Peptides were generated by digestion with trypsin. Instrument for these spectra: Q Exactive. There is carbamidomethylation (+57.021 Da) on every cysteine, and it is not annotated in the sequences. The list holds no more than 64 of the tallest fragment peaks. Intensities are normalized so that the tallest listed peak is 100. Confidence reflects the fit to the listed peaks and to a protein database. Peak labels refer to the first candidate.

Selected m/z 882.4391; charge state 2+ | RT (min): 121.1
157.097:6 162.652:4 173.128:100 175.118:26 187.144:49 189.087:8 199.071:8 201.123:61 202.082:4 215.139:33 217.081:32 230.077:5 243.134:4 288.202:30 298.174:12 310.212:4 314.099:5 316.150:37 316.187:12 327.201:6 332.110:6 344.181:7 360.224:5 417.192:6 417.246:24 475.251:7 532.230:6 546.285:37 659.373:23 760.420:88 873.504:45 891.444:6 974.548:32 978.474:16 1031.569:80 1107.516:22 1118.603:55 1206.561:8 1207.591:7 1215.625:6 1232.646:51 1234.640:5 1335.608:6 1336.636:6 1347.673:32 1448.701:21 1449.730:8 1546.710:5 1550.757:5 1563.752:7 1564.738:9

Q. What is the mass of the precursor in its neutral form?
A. From (m/z − 1.00728) × 2 we get 1762.864 Da.

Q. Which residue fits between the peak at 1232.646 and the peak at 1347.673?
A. The interval measures 115.027 and matches aspartate (D), residue mass 115.027.

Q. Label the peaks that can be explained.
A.
| m/z | ion |
|---|---|
| 175.12 | y1 +R |
| 288.20 | y2 +L |
| 417.25 | y3 +E |
| 546.29 | y4 +E |
| 659.37 | y5 +L |
| 760.42 | y6 +T |
| 873.50 | y7 +I |
| 974.55 | y8 +T |
| 1031.57 | y9 +G |
| 1118.60 | y10 +S |
| 1232.65 | y11 +N |
| 1347.67 | y12 +D |
| 1563.75 | y14 +DT |
| 201.12 | b2 +SL |
| 316.15 | b3 +D |
| 417.19 | b4 +T |
| 532.23 | b5 +D |
| 1215.63 | y11-NH3 |
| 1546.71 | y14-NH3 |
| 173.13 | a2 |
| 187.14 | int. TI-CO |
| 189.09 | int. DT-CO |
| 199.07 | int. DT-H2O |
| 202.08 | int. NS |
| 215.14 | int. TI |
| 217.08 | int. DT |
| 230.08 | int. DN |
| 243.13 | int. LE |
| 298.17 | int. TIT-H2O |
| 314.10 | int. DTD-H2O |
| 316.19 | int. TIT |
| 332.11 | int. DTD |
| 344.18 | int. TLE |

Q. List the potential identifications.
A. SLDTDNSGTITLEELR - near certain, 99%